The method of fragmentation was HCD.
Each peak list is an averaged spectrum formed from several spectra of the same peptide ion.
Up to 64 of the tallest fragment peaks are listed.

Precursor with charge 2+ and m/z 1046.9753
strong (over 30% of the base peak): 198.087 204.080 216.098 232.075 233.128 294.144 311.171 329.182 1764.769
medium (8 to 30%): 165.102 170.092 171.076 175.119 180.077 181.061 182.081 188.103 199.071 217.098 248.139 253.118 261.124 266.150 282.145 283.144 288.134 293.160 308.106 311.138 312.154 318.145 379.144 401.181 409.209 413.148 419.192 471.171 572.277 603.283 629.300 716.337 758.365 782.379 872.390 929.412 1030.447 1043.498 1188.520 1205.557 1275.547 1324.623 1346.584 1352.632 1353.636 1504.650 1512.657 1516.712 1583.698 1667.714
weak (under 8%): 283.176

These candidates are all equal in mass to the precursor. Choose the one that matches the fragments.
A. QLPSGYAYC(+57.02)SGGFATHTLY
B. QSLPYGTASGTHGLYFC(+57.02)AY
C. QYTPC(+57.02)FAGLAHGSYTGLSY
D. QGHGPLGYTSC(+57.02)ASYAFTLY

Candidate B.

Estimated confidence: 99%
Peak assignments: y1 at 182.081; a2 at 188.103; b2-H2O at 198.087; b2-NH3 at 199.071; internal C(+57.02)A-CO at 204.080; b2 at 216.098; b2 isotope at 217.098; internal C(+57.02)A at 232.075; internal PY-CO at 233.128; y2 at 253.118; internal PY at 261.124; internal YF-CO at 283.144; internal FC(+57.02) at 308.106; internal YF at 311.138; b3-H2O at 311.171; b3-NH3 at 312.154; internal PYG at 318.145; b3 at 329.182; internal FC(+57.02)A at 379.144; b4-NH3 at 409.209; y3 at 413.148; internal PYGT at 419.192; internal YFC(+57.02) at 471.171; b5-NH3 at 572.277; b13++ at 629.300; b15-H2O++ at 758.365; y8 at 1030.447; y10 at 1188.520; y11 at 1275.547; y12 at 1346.584; b14-NH3 at 1353.636; y14 at 1504.650; b15-NH3 at 1516.712; y15 at 1667.714; y16 at 1764.769